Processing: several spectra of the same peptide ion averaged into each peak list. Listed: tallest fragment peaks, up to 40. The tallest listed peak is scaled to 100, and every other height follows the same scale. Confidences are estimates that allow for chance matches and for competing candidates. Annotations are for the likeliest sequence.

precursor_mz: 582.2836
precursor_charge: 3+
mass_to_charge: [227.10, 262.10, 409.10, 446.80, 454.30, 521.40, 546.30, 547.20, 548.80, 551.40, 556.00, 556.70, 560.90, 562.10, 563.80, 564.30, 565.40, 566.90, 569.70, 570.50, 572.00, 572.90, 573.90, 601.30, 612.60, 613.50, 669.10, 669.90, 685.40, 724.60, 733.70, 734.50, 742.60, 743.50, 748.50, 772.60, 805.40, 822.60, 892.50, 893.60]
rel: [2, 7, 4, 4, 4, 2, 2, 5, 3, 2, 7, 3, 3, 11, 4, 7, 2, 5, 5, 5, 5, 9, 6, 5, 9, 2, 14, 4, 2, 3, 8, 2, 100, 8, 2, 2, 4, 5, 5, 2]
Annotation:
ion	m/z
y4	454.30
y5 +F	601.30
y6 +F	748.50
y7 +G	805.40
y8 +S	892.50
y8^2	446.80
y10^2 +TE	562.10
y11^2 +T	612.60
y12^2 +L	669.10
y13^2 +F	742.60
y14^2 +C[Carbamidomethyl]	822.60
b2 +TC[Carbamidomethyl]	262.10
b3 +F	409.10
b10^2	572.90
y8+i	893.60
Best candidate: TC[Carbamidomethyl]FLTTESGFFGHLK
How sure: high
Mods: carbamidomethylation on C2
Formula: C80H117N19O23S
Calculated mass: 1743.8290 Da
Explained intensity: 65%
Bond coverage: 10 of 14
Protein match: MICOS complex subunit mic60 (mic60, O59725)
Protein positions: 446-460
Stretches of unproven order: T6-E7, G12-K15

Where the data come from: The sample was sourced from Schizosaccharomyces pombe. The method of fragmentation was CID. MS2 resolution: low (0.5 m/z tolerance).